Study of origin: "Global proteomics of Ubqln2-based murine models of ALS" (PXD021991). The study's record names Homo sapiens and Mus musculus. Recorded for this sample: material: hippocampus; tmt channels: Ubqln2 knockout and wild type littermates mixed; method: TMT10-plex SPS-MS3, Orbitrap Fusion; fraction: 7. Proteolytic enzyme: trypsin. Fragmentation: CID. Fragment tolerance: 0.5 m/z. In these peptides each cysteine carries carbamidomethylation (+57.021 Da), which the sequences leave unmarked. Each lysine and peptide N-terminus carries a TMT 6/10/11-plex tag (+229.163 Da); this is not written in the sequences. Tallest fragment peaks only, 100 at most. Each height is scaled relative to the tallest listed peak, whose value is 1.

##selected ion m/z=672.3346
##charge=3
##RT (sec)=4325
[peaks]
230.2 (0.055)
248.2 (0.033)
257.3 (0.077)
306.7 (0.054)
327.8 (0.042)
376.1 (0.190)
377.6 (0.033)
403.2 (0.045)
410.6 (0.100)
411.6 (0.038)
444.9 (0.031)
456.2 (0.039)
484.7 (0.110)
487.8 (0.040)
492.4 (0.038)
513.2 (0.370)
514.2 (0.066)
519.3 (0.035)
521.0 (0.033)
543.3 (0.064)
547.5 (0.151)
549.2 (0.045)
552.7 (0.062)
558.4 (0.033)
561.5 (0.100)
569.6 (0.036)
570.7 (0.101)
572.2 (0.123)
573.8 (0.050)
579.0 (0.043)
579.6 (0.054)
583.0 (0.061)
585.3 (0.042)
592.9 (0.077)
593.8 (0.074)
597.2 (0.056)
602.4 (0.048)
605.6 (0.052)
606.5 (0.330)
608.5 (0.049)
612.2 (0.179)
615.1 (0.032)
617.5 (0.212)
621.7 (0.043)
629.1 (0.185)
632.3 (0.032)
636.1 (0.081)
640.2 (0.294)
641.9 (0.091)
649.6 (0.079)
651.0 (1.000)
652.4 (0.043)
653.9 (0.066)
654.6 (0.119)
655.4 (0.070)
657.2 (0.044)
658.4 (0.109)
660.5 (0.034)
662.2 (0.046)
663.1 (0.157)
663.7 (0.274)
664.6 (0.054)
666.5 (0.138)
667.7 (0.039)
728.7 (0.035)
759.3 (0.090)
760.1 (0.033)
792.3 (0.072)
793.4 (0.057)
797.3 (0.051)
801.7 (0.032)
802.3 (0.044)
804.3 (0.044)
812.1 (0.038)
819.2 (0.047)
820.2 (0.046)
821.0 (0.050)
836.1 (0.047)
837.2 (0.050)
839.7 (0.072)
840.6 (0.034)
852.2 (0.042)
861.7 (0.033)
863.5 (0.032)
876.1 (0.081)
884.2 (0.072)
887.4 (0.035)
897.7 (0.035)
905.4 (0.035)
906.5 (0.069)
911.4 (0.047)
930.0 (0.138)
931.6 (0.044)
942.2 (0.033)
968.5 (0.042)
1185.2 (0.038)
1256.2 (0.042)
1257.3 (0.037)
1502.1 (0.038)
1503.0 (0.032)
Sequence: DAYTCAGCGAFVHK (very high, 99%)
Mods: only the fixed ones | Elemental formula: C82[13C]8H137N21[15N]2O25S2 | Precursor error: +0.7 ppm | Matched intensity: 19% | Cleavages seen: 8 of 13 | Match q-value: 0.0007 | Observed mass: 2013.982 Da | Order taken from the database: D1-A6
Fragment assignments:
- 376.1: y1
- 484.7: b7^2
- 513.2: y2
- 514.2: y2 M+1
- 552.7: y8^2
- 612.2: y3
- 629.1: b10^2
- 662.2: b4-H2O
- 666.5: precursor-H2O^3
- 759.3: y4
- 760.1: y4 M+1
- 887.4: y6
- 911.4: b6
- 1185.2: b9